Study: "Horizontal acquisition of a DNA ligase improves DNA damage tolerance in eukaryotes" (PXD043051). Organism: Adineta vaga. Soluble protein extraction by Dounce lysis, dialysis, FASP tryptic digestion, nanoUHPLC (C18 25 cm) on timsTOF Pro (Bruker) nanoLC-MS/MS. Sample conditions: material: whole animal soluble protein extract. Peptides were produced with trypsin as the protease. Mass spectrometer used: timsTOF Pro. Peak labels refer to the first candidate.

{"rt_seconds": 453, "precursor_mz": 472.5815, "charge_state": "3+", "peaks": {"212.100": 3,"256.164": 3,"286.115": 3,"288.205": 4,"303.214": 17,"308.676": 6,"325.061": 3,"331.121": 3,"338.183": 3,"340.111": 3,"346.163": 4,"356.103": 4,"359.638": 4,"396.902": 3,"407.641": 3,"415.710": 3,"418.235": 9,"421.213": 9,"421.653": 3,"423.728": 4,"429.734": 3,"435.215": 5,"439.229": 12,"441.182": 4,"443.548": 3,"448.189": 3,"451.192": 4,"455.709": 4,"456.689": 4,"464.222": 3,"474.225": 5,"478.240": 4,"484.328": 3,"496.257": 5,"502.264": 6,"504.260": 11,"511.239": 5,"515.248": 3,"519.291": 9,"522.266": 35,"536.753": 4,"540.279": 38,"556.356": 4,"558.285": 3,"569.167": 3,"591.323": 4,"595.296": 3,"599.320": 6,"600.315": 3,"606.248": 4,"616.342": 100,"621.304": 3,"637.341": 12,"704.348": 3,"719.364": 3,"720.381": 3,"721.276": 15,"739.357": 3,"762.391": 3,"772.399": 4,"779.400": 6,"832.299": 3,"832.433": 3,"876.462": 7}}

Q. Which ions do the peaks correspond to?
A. 303.214 = y2; 308.676 = y5^2; 338.183 = b3; 418.235 = y3; 421.213 = b4-H2O; 429.734 = y7-H2O^2; 439.229 = b4; 502.264 = y4-NH3; 519.291 = y4; 522.266 = b5-H2O; 540.279 = b5; 599.320 = y5-NH3; 616.342 = y5; 621.304 = b11^2; 637.341 = b6; 762.391 = y6-NH3; 779.400 = y6; 876.462 = y7

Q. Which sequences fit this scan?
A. HVTTTPYPTDKR, probability 99%

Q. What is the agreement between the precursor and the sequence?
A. The theoretical m/z is 472.5808, which gives an error of +1.5 ppm.

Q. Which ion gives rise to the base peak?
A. m/z: 616.342 | Ion: y5 | Description: the last 5 residues (PTDKR), charge 1+

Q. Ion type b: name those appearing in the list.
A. b3, b4, b5, b6 and b11.